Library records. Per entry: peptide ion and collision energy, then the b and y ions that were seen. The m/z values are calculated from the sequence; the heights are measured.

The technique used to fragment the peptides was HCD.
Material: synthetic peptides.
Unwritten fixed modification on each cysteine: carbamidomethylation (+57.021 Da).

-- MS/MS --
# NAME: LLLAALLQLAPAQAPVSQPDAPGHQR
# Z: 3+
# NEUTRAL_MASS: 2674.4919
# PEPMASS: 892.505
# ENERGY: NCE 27
#m/z,abundance,annotation
175.119,50,y1
227.175,230,b2
340.259,90,b3
411.297,150,b4
439.217,180,y8^2+
482.334,420,b5
594.311,230,y5
595.418,370,b6
644.823,160,y12^2+
665.348,230,y6
680.342,60,y13^2+
708.502,130,b7
744.371,90,y14^2+
828.416,999,y16^2+
836.560,190,b8
863.935,789,y17^2+
877.427,480,y8
920.477,230,y18^2+
949.644,120,b9
984.506,320,y19^2+
1020.682,60,b10
1041.048,360,y20^2+
1092.518,170,y10
1097.590,230,y21^2+
1133.109,150,y22^2+
1168.627,120,y23^2+
1225.169,120,y24^2+
1288.639,589,y12
1359.676,150,y13
1655.825,240,y16

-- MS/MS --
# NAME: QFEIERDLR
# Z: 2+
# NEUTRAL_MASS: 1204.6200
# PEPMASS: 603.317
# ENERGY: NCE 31
#m/z,abundance,annotation
175.119,110,y1
276.134,20,b2
280.169,20,y4^2+
288.203,999,y2
401.233,30,y6^2+
403.230,20,y3
405.177,30,b3
465.754,20,y7^2+
539.288,20,y8^2+
559.331,20,y4
803.405,20,b6
918.432,619,b7
930.500,30,y7
1031.516,30,b8

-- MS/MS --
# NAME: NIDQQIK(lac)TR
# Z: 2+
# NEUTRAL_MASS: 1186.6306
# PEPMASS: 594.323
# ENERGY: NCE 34
#m/z,abundance,annotation
175.119,210,y1
228.134,150,b2
276.167,116,y2
343.161,37,b3
471.220,17,b4
476.283,222,y3
589.367,259,y4
599.278,22,b5
717.425,205,y5
845.484,270,y6
960.511,999,y7

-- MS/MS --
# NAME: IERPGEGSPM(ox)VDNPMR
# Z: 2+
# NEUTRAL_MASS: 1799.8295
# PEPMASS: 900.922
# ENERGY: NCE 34
#m/z,abundance,annotation
175.119,395,y1
399.235,312,b3
403.212,127,y3
517.255,999,y4
682.352,219,b6
748.346,123,b14^2+
1284.589,193,b12
1402.609,145,y13

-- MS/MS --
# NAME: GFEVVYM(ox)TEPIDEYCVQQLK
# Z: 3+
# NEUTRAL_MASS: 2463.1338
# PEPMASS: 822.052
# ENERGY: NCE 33
#m/z,abundance,annotation
147.113,730,y1
205.097,999,b2
260.197,321,y2
334.140,961,b3
388.255,232,y3
433.208,635,b4
516.314,472,y4
532.277,235,b5
615.382,410,y5
695.340,202,b6
1392.683,173,y11

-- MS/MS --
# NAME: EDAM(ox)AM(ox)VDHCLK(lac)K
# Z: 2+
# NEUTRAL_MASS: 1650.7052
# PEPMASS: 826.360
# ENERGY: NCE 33
#m/z,abundance,annotation
147.113,556,y1
245.077,527,b2
316.114,615,b3
347.229,999,y2
460.313,257,y3
463.149,279,b4

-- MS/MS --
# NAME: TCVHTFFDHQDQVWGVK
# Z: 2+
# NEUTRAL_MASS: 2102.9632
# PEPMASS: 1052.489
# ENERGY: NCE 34
#m/z,abundance,annotation
147.113,461,y1
246.181,135,y2
262.086,656,b2
303.203,647,y3
361.154,229,b3
489.282,999,y4
498.213,434,b4
588.350,125,y5
599.261,323,b5
694.788,344,b11^2+
716.409,280,y6
758.817,482,b12^2+
808.352,246,b13^2+
831.436,323,y7
929.902,329,b15^2+
959.495,154,y8
979.436,208,b16^2+
1008.424,341,b8
1096.553,299,y9
1211.580,250,y10
1358.649,217,y11
1388.569,199,b11
1505.717,301,y12
1516.627,221,b12
1606.765,189,y13

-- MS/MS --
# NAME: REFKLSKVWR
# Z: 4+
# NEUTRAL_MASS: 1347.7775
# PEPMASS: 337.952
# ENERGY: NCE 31
#m/z,abundance,annotation
175.119,350,y1
230.637,30,y3^2+
286.151,599,b2
294.684,90,y4^2+
337.703,130,b5^2+
338.200,360,y5^2+
355.219,30,y8^3+
361.198,999,y2
381.219,50,b6^2+
394.742,140,y6^2+
433.219,270,b3
445.266,100,b7^2+
458.790,40,y7^2+
460.267,629,y3
561.314,220,b4
588.362,200,y4
674.398,60,b5
675.394,470,y5
761.430,40,b6
788.478,70,y6

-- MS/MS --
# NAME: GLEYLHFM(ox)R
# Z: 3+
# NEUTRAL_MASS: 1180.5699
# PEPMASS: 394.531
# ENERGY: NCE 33
#m/z,abundance,annotation
171.113,358,b2
175.119,999,y1
303.644,903,y4^2+
322.154,136,y2
357.184,77,b6^2+
360.187,219,y5^2+
441.718,135,y6^2+
469.223,687,y3
606.282,571,y4
719.366,169,y5